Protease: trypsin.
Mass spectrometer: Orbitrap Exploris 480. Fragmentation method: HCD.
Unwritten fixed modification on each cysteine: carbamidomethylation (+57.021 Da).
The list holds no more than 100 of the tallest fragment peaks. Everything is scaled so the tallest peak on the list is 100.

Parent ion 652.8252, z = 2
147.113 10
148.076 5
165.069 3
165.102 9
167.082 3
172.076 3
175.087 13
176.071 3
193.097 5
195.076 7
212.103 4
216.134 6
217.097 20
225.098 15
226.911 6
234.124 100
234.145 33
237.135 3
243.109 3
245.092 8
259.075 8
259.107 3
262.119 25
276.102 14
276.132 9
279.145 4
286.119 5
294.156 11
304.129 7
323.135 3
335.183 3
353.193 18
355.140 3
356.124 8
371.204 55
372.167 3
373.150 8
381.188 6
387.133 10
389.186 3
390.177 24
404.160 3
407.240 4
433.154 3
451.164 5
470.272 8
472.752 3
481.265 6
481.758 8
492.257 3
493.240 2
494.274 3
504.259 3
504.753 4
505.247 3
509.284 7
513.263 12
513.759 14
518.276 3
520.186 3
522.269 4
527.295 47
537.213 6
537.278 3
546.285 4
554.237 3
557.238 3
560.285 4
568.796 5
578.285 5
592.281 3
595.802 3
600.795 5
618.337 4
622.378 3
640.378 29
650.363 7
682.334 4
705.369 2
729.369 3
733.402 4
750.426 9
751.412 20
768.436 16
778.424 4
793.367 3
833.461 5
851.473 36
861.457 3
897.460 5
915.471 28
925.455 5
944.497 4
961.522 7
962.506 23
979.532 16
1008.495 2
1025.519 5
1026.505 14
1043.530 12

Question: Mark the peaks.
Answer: 234.124 a2; 371.204 y3; 527.295 y5; 851.473 y8-64; 234.145 y2; 640.378 y6; 915.471 y8; 262.119 b2; 390.177 b3; 751.412 y7-17; 353.193 y3-18; 768.436 y7; 979.532 y9-64; 225.098 internal-HS; 1026.505 y9-17; 276.102 internal-QM[+15.9949]; 513.759 y9-17^2; 513.263 y9-18^2; 1043.530 y9; 294.156 internal-GVH; 147.113 y1; 750.426 y7-18; 276.132 internal-FQ; 373.150 b3-17; 245.092 b2-17; 470.272 y4; 509.284 y5-18; 537.213 b4; 381.188 internal-GVHS; 216.134 y2-18; 897.460 y8-18; 1025.519 y9-18; 407.240 internal-LGVH; 522.269 y9^2; 595.802 y10^2; 389.186 internal-M[+15.9949]QL; 237.135 internal-VH; 520.186 b4-17; 372.167 b3-18; 404.160 internal-QM[+15.9949]Q

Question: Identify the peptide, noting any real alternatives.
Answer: NFQM[+15.9949]QLGVHSK - 0.99

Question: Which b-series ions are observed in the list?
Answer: b2, b3 and b4.